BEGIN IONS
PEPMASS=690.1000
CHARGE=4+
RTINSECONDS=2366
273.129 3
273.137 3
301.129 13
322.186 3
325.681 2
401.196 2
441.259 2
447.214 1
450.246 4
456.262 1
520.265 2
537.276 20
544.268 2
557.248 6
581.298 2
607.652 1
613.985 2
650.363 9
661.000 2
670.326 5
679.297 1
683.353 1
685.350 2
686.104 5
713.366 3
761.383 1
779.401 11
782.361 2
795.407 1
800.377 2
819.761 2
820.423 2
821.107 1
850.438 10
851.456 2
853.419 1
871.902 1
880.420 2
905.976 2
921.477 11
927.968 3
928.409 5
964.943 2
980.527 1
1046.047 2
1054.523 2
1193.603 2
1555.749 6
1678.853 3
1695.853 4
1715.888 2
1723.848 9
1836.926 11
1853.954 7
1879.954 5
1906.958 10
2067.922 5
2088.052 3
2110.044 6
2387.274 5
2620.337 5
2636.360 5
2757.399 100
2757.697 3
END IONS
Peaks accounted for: 273.137: a2 | 301.129: b2 | 322.186: y2 | 325.681: y5++ | 450.246: y3 | 537.276: y4 | 557.248: b5 | 650.363: y5 | 670.326: b6 | 761.383: y6-H2O | 779.401: y6 | 819.761: y22+++ | 850.438: y7 | 853.419: b15-H2O++ | 921.477: y8 | 928.409: b8 | 1054.523: b19++ | 1193.603: y21++ | 1555.749: b13 | 1723.848: b15 | 1836.926: b16 | 2088.052: y18 | 2620.337: y23 | 2757.399: precursor
Top candidate: HYAGQIEELKDRDPALAAELSQFR (prob. 0.99)
Precursor error: -6.3 ppm
Share of listed intensity explained: 69%
Bond coverage: 15 of 23
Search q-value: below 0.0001
Protein match: 3-demethoxyubiquinol 3-hydroxylase (coq7, A0A0H3C8N7)
Residues: 121-144
Species: Caulobacter vibrioides
Precursor neutral mass: 2756.371 Da
Order not fixed by the main ion series: G4-Q5, L9-D13, P14-A15, F23-R24

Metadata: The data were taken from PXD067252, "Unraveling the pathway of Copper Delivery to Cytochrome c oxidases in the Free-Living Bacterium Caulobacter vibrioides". Sample organism: Caulobacter vibrioides NA1000. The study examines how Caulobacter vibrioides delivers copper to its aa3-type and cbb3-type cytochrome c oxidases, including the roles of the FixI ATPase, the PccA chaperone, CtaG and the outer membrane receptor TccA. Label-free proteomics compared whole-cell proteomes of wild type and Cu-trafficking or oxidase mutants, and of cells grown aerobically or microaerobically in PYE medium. Conditions of this sample: strain: NA1000; material: whole cells. The protein sample was treated with trypsin for digestion. Which instrument? timsTOF Pro.